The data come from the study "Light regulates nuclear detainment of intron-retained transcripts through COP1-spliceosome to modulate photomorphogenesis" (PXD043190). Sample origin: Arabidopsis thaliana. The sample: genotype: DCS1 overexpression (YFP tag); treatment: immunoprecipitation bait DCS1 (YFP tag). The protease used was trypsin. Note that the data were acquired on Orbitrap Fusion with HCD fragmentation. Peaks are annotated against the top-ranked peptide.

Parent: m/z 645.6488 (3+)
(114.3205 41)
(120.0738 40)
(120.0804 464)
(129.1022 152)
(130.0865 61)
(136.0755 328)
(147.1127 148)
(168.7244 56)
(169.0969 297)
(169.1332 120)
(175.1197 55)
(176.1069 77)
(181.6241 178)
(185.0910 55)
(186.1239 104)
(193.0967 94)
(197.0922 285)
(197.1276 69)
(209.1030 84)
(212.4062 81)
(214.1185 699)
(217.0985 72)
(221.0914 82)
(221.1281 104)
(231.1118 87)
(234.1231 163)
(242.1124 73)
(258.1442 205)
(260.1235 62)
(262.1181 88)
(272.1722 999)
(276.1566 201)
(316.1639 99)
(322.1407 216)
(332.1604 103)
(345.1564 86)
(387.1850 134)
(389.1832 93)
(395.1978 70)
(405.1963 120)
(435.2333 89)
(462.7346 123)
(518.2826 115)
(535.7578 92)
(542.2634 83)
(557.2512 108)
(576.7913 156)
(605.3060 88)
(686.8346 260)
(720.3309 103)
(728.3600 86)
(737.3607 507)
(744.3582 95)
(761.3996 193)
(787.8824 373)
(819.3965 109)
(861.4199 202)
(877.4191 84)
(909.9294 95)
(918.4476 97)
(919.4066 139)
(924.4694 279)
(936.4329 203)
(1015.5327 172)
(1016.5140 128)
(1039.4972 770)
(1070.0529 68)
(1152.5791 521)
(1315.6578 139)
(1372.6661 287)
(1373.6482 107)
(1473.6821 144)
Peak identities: 147.1127 is y1 +K, 276.1566 is y2 +E, 405.1963 is y3 +E, 518.2826 is y4 +L, 761.3996 is y6 +DK, 924.4694 is y7 +Y, 462.7346 is y7^2, 1039.4972 is y8 +D, 1152.5791 is y9 +I, 576.7913 is y9^2, 1315.6578 is y10 +Y, 1372.6661 is y11 +G, 686.8346 is y11^2, 737.3607 is y12^2 +T, 787.8824 is y13^2 +T, 861.4199 is y14^2 +F, 918.4476 is y15^2 +N, 214.1185 is b2 +VN, 129.1022 is y1-18, 130.0865 is y1-17, 258.1442 is y2-18, 387.1850 is y3-18, 728.3600 is y12-18^2, 909.9294 is y15-17^2, 197.0922 is b2-17, 186.1239 is a2, 193.0967 is int(GY-28), 221.0914 is int(GY), 234.1231 is int(NF-28), 242.1124 is int(TTG-18), 260.1235 is int(TTG), 262.1181 is int(NF), 322.1407 is int(TGY), 120.0804 is F immonium, 136.0755 is Y immonium
Best match: VNFTTGYIDYDKLEEK 99%
PTMs: none
Monoisotopic mass: 1933.9309 Da
Mass error: -3.3 ppm
Explained intensity: 63%
Bonds covered: 14 of 15
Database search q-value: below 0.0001
Measured neutral mass: 1933.925 Da
Residues whose order the peaks leave open: D11-K12